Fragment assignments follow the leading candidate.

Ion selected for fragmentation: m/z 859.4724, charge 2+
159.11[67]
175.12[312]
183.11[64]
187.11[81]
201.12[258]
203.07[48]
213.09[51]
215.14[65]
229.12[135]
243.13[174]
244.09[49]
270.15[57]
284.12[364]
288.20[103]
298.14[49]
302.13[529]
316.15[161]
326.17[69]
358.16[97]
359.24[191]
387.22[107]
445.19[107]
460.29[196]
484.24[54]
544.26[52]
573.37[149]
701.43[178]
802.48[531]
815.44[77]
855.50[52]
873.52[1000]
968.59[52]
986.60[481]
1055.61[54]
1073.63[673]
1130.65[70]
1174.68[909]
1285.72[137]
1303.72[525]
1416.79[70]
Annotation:
  175.12 y1 +R
  288.20 y2 +L
  359.24 y3 +A
  460.29 y4 +T
  573.37 y5 +L
  701.43 y6 +Q
  802.48 y7 +T
  873.52 y8 +A
  986.60 y9 +L
  1073.63 y10 +S
  1174.68 y11 +T
  1303.72 y12 +E
  1416.79 y13 +L
  187.11 b2 +VS
  302.13 b3 +D
  544.26 b5 +LE
  855.50 y8-H2O
  968.59 y9-H2O
  1055.61 y10-H2O
  1285.72 y12-H2O
  284.12 b3-H2O
  159.11 a2
  183.11 internal SL-H2O
  201.12 internal SL
  203.07 internal SD
  215.14 internal LT
  229.12 internal DL
  243.13 internal LE
  298.14 internal SDL-H2O
  316.15 internal SDL
  358.16 internal DLE
  445.19 internal SDLE
Assignment: VSDLETSLATQLTALR
Assignment confidence: 99%
Theoretical neutral mass: 1716.9258 Da | Cleavages seen: 14 of 15 | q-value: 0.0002 | From protein: Inner membrane protein (SAMN04488557_3498, A0A1I7NTX4) | Precursor neutral mass: 1716.930 Da | Order taken from the database: V1-S2

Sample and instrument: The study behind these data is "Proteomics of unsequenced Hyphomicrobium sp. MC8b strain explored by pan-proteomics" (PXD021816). This one is from Hyphomicrobium sp. MC8b. Conditions of this sample: strain: MC8b; material: cells; medium: mineral minimal medium; time: exponential phase; genome: PRJEB40967. Protease: trypsin. Data were collected on Q Exactive HF.